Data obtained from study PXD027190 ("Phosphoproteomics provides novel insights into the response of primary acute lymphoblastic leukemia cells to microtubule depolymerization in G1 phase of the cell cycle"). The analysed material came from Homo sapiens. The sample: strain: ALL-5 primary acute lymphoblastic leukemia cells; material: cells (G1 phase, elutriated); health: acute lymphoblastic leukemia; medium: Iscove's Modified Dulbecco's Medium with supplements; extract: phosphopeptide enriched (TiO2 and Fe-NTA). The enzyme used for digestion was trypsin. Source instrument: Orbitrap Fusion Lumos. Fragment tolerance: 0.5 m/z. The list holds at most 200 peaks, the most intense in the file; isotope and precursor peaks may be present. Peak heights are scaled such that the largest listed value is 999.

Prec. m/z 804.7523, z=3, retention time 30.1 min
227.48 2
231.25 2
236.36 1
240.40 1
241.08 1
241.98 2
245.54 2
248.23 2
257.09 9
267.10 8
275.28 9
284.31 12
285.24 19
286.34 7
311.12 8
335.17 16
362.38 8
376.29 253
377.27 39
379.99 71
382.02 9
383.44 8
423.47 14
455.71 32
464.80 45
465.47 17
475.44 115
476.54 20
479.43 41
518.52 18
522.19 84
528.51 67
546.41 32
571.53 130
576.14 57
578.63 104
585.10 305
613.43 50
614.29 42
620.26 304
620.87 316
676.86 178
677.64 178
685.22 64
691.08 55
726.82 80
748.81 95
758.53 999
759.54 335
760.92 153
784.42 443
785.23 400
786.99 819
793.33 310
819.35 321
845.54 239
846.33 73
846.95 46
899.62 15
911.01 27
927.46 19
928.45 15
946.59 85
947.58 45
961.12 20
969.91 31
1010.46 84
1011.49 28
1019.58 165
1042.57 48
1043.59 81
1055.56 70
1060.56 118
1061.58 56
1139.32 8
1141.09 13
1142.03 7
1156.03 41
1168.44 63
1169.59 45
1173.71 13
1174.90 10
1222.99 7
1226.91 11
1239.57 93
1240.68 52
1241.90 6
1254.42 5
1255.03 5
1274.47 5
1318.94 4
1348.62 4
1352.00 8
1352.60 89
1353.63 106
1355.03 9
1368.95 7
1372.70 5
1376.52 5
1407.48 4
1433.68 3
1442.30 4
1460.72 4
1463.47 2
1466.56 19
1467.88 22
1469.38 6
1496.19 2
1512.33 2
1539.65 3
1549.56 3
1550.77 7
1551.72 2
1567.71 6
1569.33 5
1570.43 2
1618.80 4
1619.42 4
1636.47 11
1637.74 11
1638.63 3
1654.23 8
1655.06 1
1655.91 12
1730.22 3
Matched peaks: 376.29 (y1 +K(tmt)), 475.44 (y2 +V), 546.41 (y3 +A), 758.53 (y5 +PD), 379.99 (y5^2+), 845.54 (y6 +S), 946.59 (y7 +T), 1060.56 (y8 +N), 1055.56 (b7), 1168.44 (b8 +L), 585.10 (b8^2+), 1239.57 (b9 +A), 620.26 (b9^2+), 1352.60 (b10 +I), 676.86 (b10^2+), 784.42 (b12^2+ +NT), 1042.57 (y8-H2O), 1043.59 (y8-NH3), 578.63 (y9-H2O^2+), 1467.88 (y12-H2O), 613.43 (b4-H2O), 571.53 (b9-H3PO4^2+), 1010.46 (b17-H2O^2+ or b17-NH3^2+), 377.27 (y1 iso1), 476.54 (y2 iso1), 759.54 (y5 iso1), 947.58 (y7 iso1), 1061.58 (y8 iso1), 1169.59 (b8 iso1), 1240.68 (b9 iso1)
Peptide: (tmt)-SNSLS(ph)EQLAINTSPDAVK(tmt) (confidence 0.75); (tmt)-SNS(ph)LSEQLAINTSPDAVK(tmt) (confidence 0.15); (tmt)-S(ph)NSLSEQLAINTSPDAVK(tmt) (confidence 0.10)
Positional isomers that this scan does not fully resolve.